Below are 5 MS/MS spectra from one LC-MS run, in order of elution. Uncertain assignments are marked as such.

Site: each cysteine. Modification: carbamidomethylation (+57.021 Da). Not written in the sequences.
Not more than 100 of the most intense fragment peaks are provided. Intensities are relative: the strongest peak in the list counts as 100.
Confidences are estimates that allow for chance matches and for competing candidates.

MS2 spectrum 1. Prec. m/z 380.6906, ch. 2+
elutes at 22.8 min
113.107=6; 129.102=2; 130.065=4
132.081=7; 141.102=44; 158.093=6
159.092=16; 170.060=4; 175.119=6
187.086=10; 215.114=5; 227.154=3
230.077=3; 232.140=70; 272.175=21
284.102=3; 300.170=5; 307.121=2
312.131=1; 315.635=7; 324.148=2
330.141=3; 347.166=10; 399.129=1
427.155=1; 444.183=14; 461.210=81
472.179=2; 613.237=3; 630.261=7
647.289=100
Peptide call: IWNDGR
How sure: likely
Close rivals: LWNDGR (long shot)
Measured neutral mass: 759.367 Da
Peak assignments (best match): 647.29 (y5) | 461.21 (y4) | 232.14 (y2) | 272.18 (a2) | 159.09 (imm W) | 444.18 (y4-17) | 347.17 (y3) | 315.64 (y5-17(2+)) | 630.26 (y5-17) | 175.12 (y1) | 158.09 (y1-17) | 300.17 (b2) | 215.11 (y2-17) | 330.14 (y3-17) | 230.08 (ND internal) | 324.15 (y5(2+))

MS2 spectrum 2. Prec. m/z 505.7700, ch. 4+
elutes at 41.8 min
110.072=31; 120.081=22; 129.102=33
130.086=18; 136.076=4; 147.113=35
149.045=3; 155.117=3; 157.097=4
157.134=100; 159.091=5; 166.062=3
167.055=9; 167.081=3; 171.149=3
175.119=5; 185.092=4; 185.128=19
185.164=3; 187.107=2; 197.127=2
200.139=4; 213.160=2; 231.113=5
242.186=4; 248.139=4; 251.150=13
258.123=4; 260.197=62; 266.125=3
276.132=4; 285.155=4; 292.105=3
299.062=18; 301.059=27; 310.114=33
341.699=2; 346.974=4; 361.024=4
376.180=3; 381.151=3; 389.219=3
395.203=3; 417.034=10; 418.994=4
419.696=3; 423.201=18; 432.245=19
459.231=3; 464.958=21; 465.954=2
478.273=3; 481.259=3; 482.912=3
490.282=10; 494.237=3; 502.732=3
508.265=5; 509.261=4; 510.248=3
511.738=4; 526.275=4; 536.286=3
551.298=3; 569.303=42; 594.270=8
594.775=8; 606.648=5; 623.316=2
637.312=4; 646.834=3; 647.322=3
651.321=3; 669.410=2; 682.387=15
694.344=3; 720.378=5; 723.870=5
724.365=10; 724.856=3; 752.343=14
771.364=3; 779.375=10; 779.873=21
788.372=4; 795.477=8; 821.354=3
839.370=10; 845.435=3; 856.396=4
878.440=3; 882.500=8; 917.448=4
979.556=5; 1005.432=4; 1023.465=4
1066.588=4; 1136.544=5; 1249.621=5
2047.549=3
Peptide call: AIQFLHQDSPSLIHGDIK at M+1
How sure: likely
Close rivals: AIQFLHQ[Deamidated]DSPSLIHGDIK (long shot); AIQ[Deamidated]FLHQDSPSLIHGDIK (long shot)
Measured neutral mass: 2019.051 Da (M+1 peak)
Peak assignments (best match): 157.13 (a2) | 260.20 (y2) | 569.30 (y5) | 147.11 (y1) | 310.11 (HGD internal) | 129.10 (y1-18) | 110.07 (imm H) | 120.08 (imm F) | 185.13 (b2) | 432.25 (y4) | 423.20 (IHGD internal) | 130.09 (y1-17) | 682.39 (y6) | 251.15 (LH internal) | 490.28 (y9(2+)) | 882.50 (y8) | 795.48 (y7) | 723.87 (y13(2+)) | 979.56 (y9) | 242.19 (y2-18) | 526.28 (QFLH internal) | 285.16 (y5(2+)) | 1066.59 (y10) | 248.14 (QF-28 internal) | 185.09 (SP internal) | 276.13 (QF internal) | 157.10 (SP-28 internal) | 482.91 (y13(3+)) | 494.24 (LHQD internal) | 381.15 (HQD internal) | 551.30 (y5-18) | 167.08 (SP-18 internal) | 389.22 (IQF internal) | 266.13 (HQ internal) | 845.44 (y15-17(2+)) | 341.70 (y6(2+))

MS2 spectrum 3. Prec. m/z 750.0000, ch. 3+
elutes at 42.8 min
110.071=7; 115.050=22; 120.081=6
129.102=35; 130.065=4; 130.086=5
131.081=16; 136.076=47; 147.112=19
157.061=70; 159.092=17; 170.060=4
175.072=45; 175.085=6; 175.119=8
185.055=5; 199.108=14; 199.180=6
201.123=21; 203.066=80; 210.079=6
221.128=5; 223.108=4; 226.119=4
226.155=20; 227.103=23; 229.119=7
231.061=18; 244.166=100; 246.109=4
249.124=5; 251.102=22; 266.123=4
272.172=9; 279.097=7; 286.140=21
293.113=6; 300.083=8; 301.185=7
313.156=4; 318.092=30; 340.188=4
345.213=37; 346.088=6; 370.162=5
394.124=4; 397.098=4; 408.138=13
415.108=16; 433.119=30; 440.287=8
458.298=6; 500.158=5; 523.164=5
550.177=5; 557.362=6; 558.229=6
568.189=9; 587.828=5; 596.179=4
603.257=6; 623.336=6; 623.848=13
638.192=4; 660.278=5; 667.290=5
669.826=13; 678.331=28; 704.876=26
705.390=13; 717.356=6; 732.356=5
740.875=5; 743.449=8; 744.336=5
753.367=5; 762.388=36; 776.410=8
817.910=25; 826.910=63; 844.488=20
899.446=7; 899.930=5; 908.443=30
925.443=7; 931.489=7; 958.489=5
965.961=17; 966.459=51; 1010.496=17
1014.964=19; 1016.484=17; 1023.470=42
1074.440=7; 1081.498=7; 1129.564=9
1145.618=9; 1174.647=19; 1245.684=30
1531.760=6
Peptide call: SDDDYEDYASN[Deamidated]KTWVLTPK
How sure: near certain
Elemental formula: C99H142N22O38
Measured neutral mass: 2246.978 Da
Peak assignments: 244.17 (y2) | 203.07 (b2) | 826.91 (y14(2+)) | 136.08 (imm Y) | 175.07 (a2) | 1023.47 (y17(2+)) | 345.21 (y3) | 762.39 (y13(2+)) | 129.10 (y1-18) | 908.44 (y15(2+)) | 1245.68 (y11) | 433.12 (b4) | 318.09 (b3) | 704.88 (y12(2+)) | 817.91 (y14-18(2+)) | 251.10 (DY-28 internal) | 226.16 (y2-18) | 844.49 (y7) | 1014.96 (y17-17(2+)) | 147.11 (y1) | 1174.65 (y10) | 231.06 (DD internal) | 965.96 (y16(2+)) | 159.09 (imm W) | 415.11 (b4-18) | 199.11 (TP internal) | 408.14 (DYE internal) | 568.19 (a5) | 743.45 (y6) | 300.08 (b3-18) | 440.29 (y4-18) | 899.45 (y15-18(2+)) | 279.10 (DY internal) | 293.11 (YE internal) | 458.30 (y4) | 346.09 (DDD internal) | 557.36 (y5) | 899.93 (y15-17(2+)) | 587.83 (y10(2+)) | 523.16 (DDYE internal) | 185.06 (b2-18) | 130.09 (y1-17) | 596.18 (b5) | 394.12 (DDY internal)

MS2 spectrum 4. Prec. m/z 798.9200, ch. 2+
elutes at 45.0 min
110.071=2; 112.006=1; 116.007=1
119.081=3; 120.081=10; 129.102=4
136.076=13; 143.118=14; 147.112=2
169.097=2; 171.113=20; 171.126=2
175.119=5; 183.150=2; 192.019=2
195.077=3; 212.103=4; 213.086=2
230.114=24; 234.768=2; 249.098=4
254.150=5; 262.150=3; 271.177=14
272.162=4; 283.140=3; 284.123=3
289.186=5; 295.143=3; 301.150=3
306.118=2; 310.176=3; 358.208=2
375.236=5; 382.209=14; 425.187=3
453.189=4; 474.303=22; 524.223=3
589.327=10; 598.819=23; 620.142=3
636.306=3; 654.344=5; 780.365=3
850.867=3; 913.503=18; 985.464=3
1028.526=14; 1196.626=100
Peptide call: VATQPADNPLDVLSR at M+1
How sure: very likely
Elemental formula: C68H114N20O24
Measured neutral mass: 1595.825 Da (M+1 peak)
Peak assignments: 1196.63 (y11) | 230.11 (TQ internal) | 598.82 (y11(2+)) | 474.30 (y4) | 171.11 (b2) | 913.50 (y8) | 1028.53 (y9) | 143.12 (a2) | 382.21 (b4-18) | 589.33 (y5) | 375.24 (y3) | 175.12 (y1) | 254.15 (b3-18) | 212.10 (NP internal) | 272.16 (b3) | 283.14 (ATQ-18 internal) | 284.12 (PAD internal) | 780.37 (b8-17) | 262.15 (y2) | 301.15 (ATQ internal) | 358.21 (y3-17) | 169.10 (PA internal)

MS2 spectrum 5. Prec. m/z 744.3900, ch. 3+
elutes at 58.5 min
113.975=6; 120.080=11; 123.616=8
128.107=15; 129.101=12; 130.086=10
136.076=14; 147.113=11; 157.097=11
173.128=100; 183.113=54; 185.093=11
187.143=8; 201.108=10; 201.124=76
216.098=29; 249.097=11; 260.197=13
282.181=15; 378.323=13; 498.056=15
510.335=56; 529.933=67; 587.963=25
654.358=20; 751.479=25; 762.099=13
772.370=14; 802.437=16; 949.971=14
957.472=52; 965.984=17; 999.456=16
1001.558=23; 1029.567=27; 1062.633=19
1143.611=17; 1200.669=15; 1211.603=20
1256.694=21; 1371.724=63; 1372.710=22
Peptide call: VTVNTNMVDLNDYLQHILK at M+1
How sure: very likely
Elemental formula: C98H160N26O31S
Measured neutral mass: 2230.148 Da (M+1 peak)
Peak assignments: 173.13 (a2) | 201.12 (b2) | 1371.72 (y11) | 510.34 (y4) | 183.11 (b2-18) | 957.47 (y16-17(2+)) | 216.10 (NT internal) | 1029.57 (y8) | 751.48 (y6) | 1256.69 (y10) | 1143.61 (y9) | 965.98 (y16(2+)) | 282.18 (b3-18) | 136.08 (imm Y) | 260.20 (y2) | 129.10 (y1-18) | 147.11 (y1) | 130.09 (y1-17) | 187.14 (y3(2+))

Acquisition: This sample is of Homo sapiens origin. The enzyme used for digestion was trypsin. The fragmentation method was HCD.